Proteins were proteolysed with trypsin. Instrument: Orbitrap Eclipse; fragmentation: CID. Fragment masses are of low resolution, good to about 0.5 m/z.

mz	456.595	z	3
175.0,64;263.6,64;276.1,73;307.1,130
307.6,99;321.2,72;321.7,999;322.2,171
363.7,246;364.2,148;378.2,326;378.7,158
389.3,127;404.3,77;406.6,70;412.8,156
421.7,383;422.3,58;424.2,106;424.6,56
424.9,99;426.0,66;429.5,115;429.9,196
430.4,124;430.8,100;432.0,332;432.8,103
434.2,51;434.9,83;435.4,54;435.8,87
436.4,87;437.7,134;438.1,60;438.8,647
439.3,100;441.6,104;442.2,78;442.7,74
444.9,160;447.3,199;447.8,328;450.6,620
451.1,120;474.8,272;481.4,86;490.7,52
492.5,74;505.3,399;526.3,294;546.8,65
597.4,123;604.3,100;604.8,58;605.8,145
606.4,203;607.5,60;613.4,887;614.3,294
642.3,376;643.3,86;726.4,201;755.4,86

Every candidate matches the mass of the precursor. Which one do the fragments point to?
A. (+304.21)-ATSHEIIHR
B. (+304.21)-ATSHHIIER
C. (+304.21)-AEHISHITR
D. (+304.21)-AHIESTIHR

Chosen: C ((+304.21)-AEHISHITR).

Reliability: almost certain, 99%
Peak labels: 175.0 = y1, 263.6 = y4^2, 276.1 = y2, 321.7 = b3^2, 363.7 = y6^2, 378.2 = b4^2, 389.3 = y3, 412.8 = b5-18^2, 421.7 = b5^2, 432.0 = y7^2, 450.6 = p-18^3, 481.4 = b6-18^2, 505.3 = b2, 526.3 = y4, 546.8 = b7^2, 597.4 = b8^2, 613.4 = y5, 614.3 = y5 M+1, 642.3 = b3, 643.3 = b3 M+1, 726.4 = y6, 755.4 = b4